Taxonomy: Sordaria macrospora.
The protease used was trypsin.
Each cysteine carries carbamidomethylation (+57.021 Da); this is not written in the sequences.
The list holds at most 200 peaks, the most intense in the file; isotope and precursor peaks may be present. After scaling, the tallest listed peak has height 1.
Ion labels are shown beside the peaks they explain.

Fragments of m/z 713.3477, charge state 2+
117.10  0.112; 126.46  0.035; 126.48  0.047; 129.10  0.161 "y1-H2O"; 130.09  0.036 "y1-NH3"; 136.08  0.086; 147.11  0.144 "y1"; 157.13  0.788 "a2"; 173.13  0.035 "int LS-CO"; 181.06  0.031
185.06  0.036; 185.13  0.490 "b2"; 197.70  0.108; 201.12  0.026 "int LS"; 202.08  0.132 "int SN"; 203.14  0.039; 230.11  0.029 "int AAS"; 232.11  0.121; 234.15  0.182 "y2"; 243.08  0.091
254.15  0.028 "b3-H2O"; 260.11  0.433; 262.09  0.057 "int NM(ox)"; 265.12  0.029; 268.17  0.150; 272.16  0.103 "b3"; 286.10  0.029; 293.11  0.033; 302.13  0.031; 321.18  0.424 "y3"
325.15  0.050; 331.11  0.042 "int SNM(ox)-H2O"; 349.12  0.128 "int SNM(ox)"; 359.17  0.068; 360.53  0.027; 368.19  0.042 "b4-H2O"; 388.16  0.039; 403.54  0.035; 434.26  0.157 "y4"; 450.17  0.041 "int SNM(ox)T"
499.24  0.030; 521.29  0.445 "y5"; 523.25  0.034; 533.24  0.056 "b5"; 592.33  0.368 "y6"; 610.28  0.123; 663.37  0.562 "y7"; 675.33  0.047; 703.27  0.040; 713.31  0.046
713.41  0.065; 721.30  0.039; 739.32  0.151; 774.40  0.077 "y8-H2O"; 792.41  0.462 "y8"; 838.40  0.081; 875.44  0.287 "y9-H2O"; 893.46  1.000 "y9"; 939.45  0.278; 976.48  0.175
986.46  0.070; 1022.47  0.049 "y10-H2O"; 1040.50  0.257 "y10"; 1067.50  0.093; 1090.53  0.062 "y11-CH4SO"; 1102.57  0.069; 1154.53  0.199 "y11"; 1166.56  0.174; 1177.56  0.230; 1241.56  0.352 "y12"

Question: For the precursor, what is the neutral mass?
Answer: M = (m/z − 1.00728) × 2 = 1424.681 Da.

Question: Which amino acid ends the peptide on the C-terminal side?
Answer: K, that is, lysine.

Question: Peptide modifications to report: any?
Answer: Yes, specifically oxidation on M5.

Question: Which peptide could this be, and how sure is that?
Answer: ALSNM(ox)TEAASLSSK - very strong, 99%

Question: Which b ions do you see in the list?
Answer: b2, b3 and b5.

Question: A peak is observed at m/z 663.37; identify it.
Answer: m/z 663.37 is identified as y7, representing the last 7 residues (AASLSSK), charge 1+.